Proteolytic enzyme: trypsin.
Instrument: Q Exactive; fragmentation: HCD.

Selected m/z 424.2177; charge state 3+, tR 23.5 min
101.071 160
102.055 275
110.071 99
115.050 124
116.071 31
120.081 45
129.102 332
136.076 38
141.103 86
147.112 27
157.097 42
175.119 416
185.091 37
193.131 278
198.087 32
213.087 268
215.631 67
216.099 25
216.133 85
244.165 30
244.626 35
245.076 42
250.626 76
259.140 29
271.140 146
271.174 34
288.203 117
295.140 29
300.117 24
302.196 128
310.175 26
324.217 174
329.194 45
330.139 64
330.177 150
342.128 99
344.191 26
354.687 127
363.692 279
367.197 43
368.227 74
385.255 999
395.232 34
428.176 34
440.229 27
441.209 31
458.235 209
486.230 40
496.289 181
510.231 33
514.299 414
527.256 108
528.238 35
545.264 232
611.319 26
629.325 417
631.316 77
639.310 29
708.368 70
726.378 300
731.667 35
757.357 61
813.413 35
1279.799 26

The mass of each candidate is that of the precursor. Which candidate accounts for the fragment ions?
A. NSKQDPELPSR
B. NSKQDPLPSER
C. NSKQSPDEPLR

Choice C (NSKQSPDEPLR).

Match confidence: 99%
Peak labels: {"imm(Q)": 101.07, "imm(E)": 102.06, "internal-SP-CO": 157.10, "y1": 175.12, "internal-SP": 185.09, "y3++": 193.13, "internal-QS-H2O": 198.09, "internal-PD": 213.09, "internal-QS": 216.10, "internal-SK": 216.13, "internal-DE": 245.08, "y2-NH3": 271.17, "y2": 288.20, "internal-SPD": 300.12, "b3": 330.18, "internal-PDE": 342.13, "internal-SKQ": 344.19, "y6-H2O++": 354.69, "y6++": 363.69, "y3-NH3": 368.23, "y3": 385.26, "internal-QSPD": 428.18, "b4-H2O": 440.23, "b4-NH3": 441.21, "b4": 458.24, "y4-H2O": 496.29, "y4": 514.30, "b5-H2O": 527.26, "b5-NH3": 528.24, "b5": 545.26, "y5-H2O": 611.32, "y5": 629.33, "y6-H2O": 708.37, "y6": 726.38, "y7": 813.41}